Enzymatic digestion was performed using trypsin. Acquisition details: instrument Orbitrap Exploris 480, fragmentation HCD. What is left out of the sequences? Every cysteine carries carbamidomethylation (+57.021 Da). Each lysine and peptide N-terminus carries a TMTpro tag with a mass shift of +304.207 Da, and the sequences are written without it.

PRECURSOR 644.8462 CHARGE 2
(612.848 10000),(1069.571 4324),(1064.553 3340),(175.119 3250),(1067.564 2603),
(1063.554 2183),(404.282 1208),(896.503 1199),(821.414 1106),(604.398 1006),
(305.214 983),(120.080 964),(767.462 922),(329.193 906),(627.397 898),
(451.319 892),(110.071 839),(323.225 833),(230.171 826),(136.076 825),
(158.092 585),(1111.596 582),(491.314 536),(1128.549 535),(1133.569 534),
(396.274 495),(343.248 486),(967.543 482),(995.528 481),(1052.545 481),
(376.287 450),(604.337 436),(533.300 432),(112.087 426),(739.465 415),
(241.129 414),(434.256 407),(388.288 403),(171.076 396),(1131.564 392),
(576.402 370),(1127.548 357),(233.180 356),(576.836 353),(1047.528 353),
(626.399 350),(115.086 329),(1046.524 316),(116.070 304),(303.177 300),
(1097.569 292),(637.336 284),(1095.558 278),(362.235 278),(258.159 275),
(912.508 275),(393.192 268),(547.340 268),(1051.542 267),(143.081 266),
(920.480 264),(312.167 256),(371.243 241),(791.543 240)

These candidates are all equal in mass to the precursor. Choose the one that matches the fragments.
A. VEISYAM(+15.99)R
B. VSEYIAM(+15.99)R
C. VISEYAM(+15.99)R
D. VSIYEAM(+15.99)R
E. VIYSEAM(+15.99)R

D

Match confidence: 99%
Peak assignments: [(112.087, "R-NH3 immonium"), (136.076, "Y immonium"), (158.092, "y1-NH3"), (175.119, "y1"), (305.214, "cleaved tag"), (329.193, "y3-CH4SO"), (376.287, "a1"), (393.192, "y3"), (404.282, "b1"), (491.314, "b2"), (576.402, "a3"), (604.398, "b3"), (612.848, "p-CH4SO++"), (739.465, "a4"), (767.462, "b4"), (821.414, "y7-CH4SO"), (896.503, "b5"), (967.543, "b6")]